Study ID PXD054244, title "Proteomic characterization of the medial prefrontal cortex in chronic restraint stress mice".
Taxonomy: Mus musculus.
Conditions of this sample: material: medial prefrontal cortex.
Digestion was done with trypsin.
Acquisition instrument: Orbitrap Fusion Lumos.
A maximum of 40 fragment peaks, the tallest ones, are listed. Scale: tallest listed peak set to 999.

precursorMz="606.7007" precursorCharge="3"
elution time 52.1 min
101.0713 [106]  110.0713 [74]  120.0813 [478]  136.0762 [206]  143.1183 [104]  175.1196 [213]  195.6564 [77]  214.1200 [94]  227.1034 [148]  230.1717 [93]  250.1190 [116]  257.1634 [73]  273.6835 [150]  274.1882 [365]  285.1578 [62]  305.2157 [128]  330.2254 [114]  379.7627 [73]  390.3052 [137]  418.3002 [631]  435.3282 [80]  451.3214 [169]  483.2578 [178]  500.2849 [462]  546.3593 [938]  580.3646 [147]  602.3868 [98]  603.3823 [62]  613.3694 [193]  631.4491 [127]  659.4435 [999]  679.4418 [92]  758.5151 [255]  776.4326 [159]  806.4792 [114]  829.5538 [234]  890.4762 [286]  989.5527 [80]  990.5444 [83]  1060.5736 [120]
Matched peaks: 659.4435 b3, 546.3593 b2, 418.3002 b1, 500.2849 y4, 274.1882 y2, 890.4762 y7, 758.5151 b4, 829.5538 b5, 175.1196 y1, 136.0762 immonium Y, 613.3694 y5, 483.2578 y4-NH3, 776.4326 y6, 227.1034 int PE, 390.3052 a1, 305.2157 cleaved tag, 631.4491 a3, 1060.5736 y9, 101.0713 immonium Q, 214.1200 int VN, 989.5527 y8, 257.1634 y2-NH3, 285.1578 int AVN
Match: [+304.2071]-IQLVAVNYIPEVR [secure, 99%]
PTMs: a TMTpro tag on the N-terminus | Calculated mass: 1817.0736 Da | Error: +3.7 ppm | Matched intensity: 74% | Backbone bonds with an ion: 11 of 12 | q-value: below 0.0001 | Organism: Mus musculus | Precursor neutral mass: 1817.080 Da | Residues the ladder does not order: P10-E11